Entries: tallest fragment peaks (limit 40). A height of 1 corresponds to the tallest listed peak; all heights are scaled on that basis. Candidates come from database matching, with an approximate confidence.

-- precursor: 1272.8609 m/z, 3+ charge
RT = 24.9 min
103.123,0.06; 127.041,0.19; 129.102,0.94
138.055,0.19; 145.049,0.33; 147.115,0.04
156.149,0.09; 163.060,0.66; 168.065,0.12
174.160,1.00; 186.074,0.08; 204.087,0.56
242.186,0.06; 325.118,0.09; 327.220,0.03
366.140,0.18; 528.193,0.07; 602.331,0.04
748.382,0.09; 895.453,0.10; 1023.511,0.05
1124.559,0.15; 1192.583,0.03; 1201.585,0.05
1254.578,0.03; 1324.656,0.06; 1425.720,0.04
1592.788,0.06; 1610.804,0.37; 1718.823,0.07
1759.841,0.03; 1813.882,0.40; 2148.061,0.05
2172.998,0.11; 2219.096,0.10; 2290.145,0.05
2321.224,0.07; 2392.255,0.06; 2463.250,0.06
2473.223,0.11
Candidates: {"NATSLTQFSADSLQK plus an N-glycan near 2206 Da; its composition is open": "strong"}
Measured neutral mass: 3815.561 Da
Peak annotations:
y1-H2O	129.102
oxonium HexNAc	204.087
Y1	1813.882
Y0	1610.804
oxonium HexNAc fragment	138.055
oxonium HexHexNAc	366.140
y10	1124.559
oxonium HexNAc-2H2O	168.065
y8	895.453
y7	748.382
oxonium HexNAc-H2O	186.074
oxonium Hex2HexNAc	528.193
y9	1023.511
y13	1425.720
y1	147.115

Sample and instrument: Protein cleavage by trypsin.